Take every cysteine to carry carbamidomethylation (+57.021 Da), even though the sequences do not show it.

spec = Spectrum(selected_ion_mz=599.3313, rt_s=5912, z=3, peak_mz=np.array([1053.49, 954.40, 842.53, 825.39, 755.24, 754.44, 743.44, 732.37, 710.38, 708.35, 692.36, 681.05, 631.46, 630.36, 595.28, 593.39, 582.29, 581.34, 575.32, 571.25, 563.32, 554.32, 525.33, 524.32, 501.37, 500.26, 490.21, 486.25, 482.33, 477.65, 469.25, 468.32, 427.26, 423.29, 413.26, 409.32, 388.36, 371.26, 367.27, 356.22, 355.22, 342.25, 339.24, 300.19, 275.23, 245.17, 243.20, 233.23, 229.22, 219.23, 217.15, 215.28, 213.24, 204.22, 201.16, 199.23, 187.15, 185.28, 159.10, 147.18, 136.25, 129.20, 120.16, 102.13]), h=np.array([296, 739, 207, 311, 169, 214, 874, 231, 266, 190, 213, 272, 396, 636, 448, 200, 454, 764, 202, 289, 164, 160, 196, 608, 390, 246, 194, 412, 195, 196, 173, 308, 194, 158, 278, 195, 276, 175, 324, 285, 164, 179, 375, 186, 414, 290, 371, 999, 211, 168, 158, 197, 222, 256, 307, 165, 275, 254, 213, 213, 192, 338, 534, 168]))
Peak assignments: y1 at 147.18 | y2 at 204.22 | y3 at 275.23 | y4 at 388.36 | y5 at 501.37 | y6 at 630.36 | y7 at 743.44 | y8 at 842.53 | y9^2+ at 486.25 | b4 at 423.29 | b5 at 524.32 | b7 at 710.38 | b9 at 954.40 | b10 at 1053.49 | y4-NH3 at 371.26 | b7-H2O at 692.36 | b8 or b16^2+ at 825.39 | b5 iso1 at 525.33
Potential peptides:
  LAHTTSVDEVLELLAGK | 99%
Formula: C79H134N20O27
Backbone bonds with an ion: 12 of 16
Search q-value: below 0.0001
Neutral mass: 1794.972 Da
Order not shown by the fragments: L1-T4, S6-V7

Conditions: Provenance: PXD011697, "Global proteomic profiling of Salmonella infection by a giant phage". The sample was taken from Salmonella phage SPN3US. Enzyme: trypsin. Instrument: Orbitrap Fusion Lumos. Expect fragment mass errors of up to 0.5 m/z.